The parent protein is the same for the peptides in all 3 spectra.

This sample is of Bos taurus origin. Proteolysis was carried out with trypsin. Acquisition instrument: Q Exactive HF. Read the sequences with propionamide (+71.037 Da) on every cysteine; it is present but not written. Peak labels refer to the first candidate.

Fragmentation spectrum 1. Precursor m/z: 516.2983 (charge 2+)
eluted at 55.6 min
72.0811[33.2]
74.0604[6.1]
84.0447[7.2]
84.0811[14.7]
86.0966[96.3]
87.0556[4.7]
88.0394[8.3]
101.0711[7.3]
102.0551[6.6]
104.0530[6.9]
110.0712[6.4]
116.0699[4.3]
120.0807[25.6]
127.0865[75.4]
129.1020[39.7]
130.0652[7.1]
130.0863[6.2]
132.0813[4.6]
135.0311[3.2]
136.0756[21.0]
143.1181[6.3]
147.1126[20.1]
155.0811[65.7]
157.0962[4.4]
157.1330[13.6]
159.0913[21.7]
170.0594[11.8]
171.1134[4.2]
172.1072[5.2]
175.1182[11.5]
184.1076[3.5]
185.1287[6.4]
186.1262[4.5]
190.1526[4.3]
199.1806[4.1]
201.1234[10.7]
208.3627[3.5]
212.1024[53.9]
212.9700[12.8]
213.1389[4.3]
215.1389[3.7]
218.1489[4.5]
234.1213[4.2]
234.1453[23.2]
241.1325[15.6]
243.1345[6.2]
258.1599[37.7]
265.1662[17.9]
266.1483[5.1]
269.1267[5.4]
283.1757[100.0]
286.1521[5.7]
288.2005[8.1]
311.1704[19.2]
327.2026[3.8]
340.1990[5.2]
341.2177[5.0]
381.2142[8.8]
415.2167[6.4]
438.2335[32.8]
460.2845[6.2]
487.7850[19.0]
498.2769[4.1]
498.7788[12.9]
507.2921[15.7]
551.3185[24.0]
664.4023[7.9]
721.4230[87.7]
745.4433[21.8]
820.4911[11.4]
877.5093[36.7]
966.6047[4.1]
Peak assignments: 147.11 -> y1 +K | 234.15 -> y2 +S | 381.21 -> y3 +F | 438.23 -> y4 +G | 551.32 -> y5 +L | 664.40 -> y6 +L | 721.42 -> y7 +G | 820.49 -> y8 +V | 877.51 -> y9 +G | 487.79 -> y10++ +P | 155.08 -> b2 +GP | 212.10 -> b3 +G | 311.17 -> b4 +V | 129.10 -> y1-H2O | 130.09 -> y1-NH3 | 127.09 -> a2 | 184.11 -> a3 | 283.18 -> a4 | 507.29 -> prec-H2O++ | 143.12 -> int(GL-CO) | 157.10 -> int(GV) | 171.11 -> int(GL) | 327.20 -> int(GVGL) | 341.22 -> int(GLLG) | 72.08 -> immonium V | 84.08 -> immonium K-NH3 | 86.10 -> immonium L/I | 120.08 -> immonium F
Rank 1: GPGVGLLGFSK
Assignment confidence: 0.99

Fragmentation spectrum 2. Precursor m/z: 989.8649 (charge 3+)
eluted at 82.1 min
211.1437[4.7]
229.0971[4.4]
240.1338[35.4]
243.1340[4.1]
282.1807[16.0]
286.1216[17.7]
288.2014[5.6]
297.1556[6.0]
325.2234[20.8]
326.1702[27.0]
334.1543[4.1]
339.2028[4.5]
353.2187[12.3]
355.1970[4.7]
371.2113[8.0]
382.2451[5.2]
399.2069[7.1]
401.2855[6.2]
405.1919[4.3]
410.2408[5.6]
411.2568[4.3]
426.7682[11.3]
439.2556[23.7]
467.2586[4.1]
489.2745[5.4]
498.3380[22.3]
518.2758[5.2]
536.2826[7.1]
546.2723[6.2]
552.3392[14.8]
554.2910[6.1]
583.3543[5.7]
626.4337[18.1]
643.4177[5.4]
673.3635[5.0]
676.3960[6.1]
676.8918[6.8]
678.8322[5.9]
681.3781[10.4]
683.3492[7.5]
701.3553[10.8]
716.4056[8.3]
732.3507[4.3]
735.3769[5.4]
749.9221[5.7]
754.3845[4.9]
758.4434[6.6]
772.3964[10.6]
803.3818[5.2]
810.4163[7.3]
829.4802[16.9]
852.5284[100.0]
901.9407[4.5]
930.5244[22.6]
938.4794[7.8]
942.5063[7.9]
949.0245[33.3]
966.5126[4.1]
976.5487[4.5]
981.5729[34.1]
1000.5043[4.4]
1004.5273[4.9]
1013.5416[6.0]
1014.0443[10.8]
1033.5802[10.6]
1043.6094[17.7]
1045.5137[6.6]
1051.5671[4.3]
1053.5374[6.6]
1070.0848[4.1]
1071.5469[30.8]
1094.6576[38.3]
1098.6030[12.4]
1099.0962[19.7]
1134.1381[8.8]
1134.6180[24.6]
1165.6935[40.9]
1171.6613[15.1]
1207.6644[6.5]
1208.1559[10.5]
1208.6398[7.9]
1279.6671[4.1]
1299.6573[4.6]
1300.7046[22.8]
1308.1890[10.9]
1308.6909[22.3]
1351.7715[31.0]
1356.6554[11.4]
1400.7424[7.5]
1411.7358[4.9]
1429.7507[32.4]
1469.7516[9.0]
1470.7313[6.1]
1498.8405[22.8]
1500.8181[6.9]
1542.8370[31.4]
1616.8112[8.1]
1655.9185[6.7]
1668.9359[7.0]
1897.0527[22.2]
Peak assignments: 288.20 -> y2 +LR | 401.29 -> y3 +L | 498.34 -> y4 +P | 626.43 -> y5 +K | 852.53 -> y7 +PE | 426.77 -> y7++ | 981.57 -> y8 +E | 1094.66 -> y9 +L | 1165.69 -> y10 +A | 583.35 -> y10++ | 1351.77 -> y11 +W | 676.40 -> y11++ | 1498.84 -> y12 +F | 749.92 -> y12++ | 1668.94 -> y14 +GL | 1897.05 -> y16 +PM | 949.02 -> y16++ | 1013.54 -> y17++ +E | 1070.08 -> y18++ +L | 1098.60 -> y19++ +G | 1207.66 -> y21++ +FA | 1279.67 -> y23++ +GS | 1308.19 -> y24++ +G | 240.13 -> b3 +APA | 353.22 -> b4 +L | 410.24 -> b5 +G | 467.26 -> b6 +G | 554.29 -> b7 +S | 701.36 -> b8 +F | 772.40 -> b9 +A | 942.51 -> b11 +GL | 1071.55 -> b12 +E | 1299.66 -> b14 +PM | 1356.66 -> b15 +G | 1469.75 -> b16 +L | 1616.81 -> b17 +F | 1004.53 -> y17-H2O++ | 536.28 -> b7-H2O | 683.35 -> b8-H2O | 754.38 -> b9-H2O | 1053.54 -> b12-H2O | 325.22 -> a4 | 382.25 -> a5 | 673.36 -> a8 | 211.14 -> int(PL) | 243.13 -> int(LE) | 282.18 -> int(PAL) | 286.12 -> int(PMG) | 334.15 -> int(FW) | 339.20 -> int(PALG) | 355.20 -> int(PEK) | 399.21 -> int(PMGL) | 405.19 -> int(FWA) | 518.28 -> int(LFWA) | 546.27 -> int(PMGLF) | 732.35 -> int(PMGLFW) | 676.89 -> y11++ M+1 | 1014.04 -> y17++ M+1 | 1099.10 -> y19++ M+1 | 1208.16 -> y21++ M+1 | 1308.69 -> y24++ M+1
Rank 1: APALGGSFAGLEPMGLFWALEPEKPLLR
Assignment confidence: 0.95

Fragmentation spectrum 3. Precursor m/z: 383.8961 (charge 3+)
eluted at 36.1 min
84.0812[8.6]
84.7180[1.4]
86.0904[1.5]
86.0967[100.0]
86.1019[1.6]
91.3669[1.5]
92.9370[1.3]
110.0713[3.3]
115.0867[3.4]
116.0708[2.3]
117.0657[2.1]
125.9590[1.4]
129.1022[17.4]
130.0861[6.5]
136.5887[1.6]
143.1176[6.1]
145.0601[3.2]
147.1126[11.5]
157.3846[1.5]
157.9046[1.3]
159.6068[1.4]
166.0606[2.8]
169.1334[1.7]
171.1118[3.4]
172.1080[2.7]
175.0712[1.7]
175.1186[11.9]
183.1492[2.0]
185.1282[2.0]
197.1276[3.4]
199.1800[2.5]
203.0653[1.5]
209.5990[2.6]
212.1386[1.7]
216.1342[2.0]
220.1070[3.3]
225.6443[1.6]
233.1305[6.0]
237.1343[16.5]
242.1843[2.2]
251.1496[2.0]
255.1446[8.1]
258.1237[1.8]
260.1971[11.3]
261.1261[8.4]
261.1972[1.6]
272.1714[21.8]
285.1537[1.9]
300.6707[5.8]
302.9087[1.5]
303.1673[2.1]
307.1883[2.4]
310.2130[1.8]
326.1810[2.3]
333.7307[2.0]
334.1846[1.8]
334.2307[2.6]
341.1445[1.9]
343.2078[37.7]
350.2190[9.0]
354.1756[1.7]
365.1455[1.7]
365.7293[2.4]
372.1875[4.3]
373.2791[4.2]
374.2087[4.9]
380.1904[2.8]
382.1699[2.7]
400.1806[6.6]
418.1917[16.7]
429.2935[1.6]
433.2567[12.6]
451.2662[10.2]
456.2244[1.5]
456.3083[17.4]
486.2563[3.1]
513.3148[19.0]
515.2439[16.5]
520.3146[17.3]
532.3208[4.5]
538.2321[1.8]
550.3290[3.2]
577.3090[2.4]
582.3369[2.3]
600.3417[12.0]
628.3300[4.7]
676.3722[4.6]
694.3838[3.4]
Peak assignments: 175.12 -> y1 +R | 272.17 -> y2 +P | 136.59 -> y2++ | 343.21 -> y3 +A | 172.11 -> y3++ | 513.31 -> y5 +GL | 600.34 -> y6 +S | 237.13 -> b2 +VH | 350.22 -> b3 +I | 451.27 -> b4 +T | 550.33 -> b5 +V | 694.38 -> b7 +SG | 255.14 -> y2-NH3 | 326.18 -> y3-NH3 | 582.34 -> y6-H2O | 433.26 -> b4-H2O | 532.32 -> b5-H2O | 676.37 -> b7-H2O | 117.07 -> int(SG-CO) | 143.12 -> int(GL-CO) | 145.06 -> int(SG) | 171.11 -> int(GL) | 185.13 -> int(LA) | 251.15 -> int(HI) | 86.10 -> immonium L/I | 110.07 -> immonium H
Rank 1: VHITVSGLAPR
Assignment confidence: 0.99
Likely co-fragmented peptide: SKSDPIM[Oxidation]LLK, charge 3, m/z 383.22; its peaks: 147.11 -> y1 | 216.13 -> b2 | 260.20 -> y2 | 303.17 -> b3 | 373.28 -> y3 | 418.19 -> b4 | 515.24 -> b5 | 520.31 -> y4 | 628.33 -> b6

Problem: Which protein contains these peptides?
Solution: Acyl-CoA thioesterase 4 (DNAL1, F1MS49).

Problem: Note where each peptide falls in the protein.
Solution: VHITVSGLAPR (19-29), APALGGSFAGLEPMGLFWALEPEKPLLR (65-92), GPGVGLLGFSK (223-233).

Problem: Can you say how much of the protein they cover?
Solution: 50 of 421 amino acid residues (12%).